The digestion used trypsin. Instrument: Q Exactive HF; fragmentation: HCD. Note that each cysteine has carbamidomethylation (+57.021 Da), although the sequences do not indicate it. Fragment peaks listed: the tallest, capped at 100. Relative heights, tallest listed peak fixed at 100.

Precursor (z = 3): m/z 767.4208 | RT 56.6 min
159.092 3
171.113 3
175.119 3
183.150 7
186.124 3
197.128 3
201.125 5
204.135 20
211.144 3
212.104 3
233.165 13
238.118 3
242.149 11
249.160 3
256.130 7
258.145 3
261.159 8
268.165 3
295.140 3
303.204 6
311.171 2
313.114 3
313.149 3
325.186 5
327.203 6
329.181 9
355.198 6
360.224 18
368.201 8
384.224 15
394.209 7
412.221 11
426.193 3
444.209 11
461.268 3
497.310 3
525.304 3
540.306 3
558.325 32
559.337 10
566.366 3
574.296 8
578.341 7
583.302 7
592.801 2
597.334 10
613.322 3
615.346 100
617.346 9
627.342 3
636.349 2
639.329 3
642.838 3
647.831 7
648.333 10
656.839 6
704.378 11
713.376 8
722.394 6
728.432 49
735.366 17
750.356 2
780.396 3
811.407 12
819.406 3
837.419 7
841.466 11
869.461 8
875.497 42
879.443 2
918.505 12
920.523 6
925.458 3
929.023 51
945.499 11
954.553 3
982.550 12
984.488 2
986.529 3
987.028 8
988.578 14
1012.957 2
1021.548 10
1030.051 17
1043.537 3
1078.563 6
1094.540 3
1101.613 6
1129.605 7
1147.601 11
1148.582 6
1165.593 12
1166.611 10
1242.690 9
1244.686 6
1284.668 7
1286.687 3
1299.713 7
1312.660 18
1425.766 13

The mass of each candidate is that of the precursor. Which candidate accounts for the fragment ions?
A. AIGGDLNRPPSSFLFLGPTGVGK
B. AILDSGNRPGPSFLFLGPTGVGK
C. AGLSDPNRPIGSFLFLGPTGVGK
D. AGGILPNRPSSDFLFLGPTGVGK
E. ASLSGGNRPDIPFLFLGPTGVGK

Choice C (AGLSDPNRPIGSFLFLGPTGVGK).

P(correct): 0.99
Peak labels:
y7	615.346
y18²⁺	929.023
y8	728.432
y9	875.497
y6	558.325
y2	204.135
b13	1312.660
y4	360.224
y20²⁺	1030.051
y10	988.578
internal FL-CO	233.165
b14	1425.766
b12	1165.593
b8	811.407
internal PTGVG	412.221
b14-H2O²⁺	704.378
b3	242.149
b5	444.209
b10	1021.548
y7-H2O	597.334
b13-H2O²⁺ M+1	648.333
b4	329.181
b14²⁺	713.376
internal FL	261.159
b12-H2O²⁺	574.296
internal PI-CO	183.150
internal PNRPI	578.341
internal GPT	256.130
b13-H2O²⁺	647.831
a13	1284.668
b12²⁺	583.302
b13²⁺	656.839
internal PIGS	355.198
b12-NH3	1148.582
b11	1078.563
y3	303.204
internal LS	201.125
internal GL	171.113
internal GPTG	313.149
internal GLS	258.145
y2-H2O	186.124
internal PI	211.144
b5-H2O	426.193
internal PN	212.104
y19²⁺	986.529
internal GPT-H2O	238.118
y5	461.268
internal PIG	268.165
b4-H2O	311.171